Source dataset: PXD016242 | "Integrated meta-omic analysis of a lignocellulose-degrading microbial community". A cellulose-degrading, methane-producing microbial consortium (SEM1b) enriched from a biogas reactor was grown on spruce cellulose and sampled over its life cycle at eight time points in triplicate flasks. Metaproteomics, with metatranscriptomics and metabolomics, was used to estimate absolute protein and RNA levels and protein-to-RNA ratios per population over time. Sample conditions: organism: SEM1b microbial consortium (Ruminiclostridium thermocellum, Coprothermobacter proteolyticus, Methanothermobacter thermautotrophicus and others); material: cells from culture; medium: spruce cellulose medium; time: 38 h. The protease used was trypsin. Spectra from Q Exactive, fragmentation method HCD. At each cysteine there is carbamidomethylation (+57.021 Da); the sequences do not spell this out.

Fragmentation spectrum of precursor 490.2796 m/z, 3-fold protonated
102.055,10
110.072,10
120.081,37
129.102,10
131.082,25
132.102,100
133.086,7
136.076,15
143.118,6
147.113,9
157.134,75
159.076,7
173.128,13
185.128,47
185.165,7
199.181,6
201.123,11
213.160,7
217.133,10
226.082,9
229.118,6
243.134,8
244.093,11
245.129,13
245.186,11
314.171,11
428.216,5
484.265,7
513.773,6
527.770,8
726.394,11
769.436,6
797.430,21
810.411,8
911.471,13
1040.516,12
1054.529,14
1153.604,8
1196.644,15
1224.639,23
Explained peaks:
imm E	102.055
imm F	120.081
y1	132.102
a2	157.134
b2	185.128
internal PF-CO	217.133
internal EN-H2O	226.082
internal LE	243.134
internal EN	244.093
internal PF	245.129
y2	245.186
b3	314.171
b4	428.216
b9++	527.770
internal PERPFV	726.394
b7	810.411
b9	1054.529
b10	1153.604
a11	1196.644
b11	1224.639
Hits:
#1 ALENPERPFVAIL | almost certain, 99%
Mods: none | Molecular formula: C68H109N17O19 | Calculated monoisotopic mass: 1467.8086 Da | Bonds covered: 8 of 12 | Specificity: one end was not made by the enzyme | Stretches of unproven order: A1-L2, P5-R7, P8-F9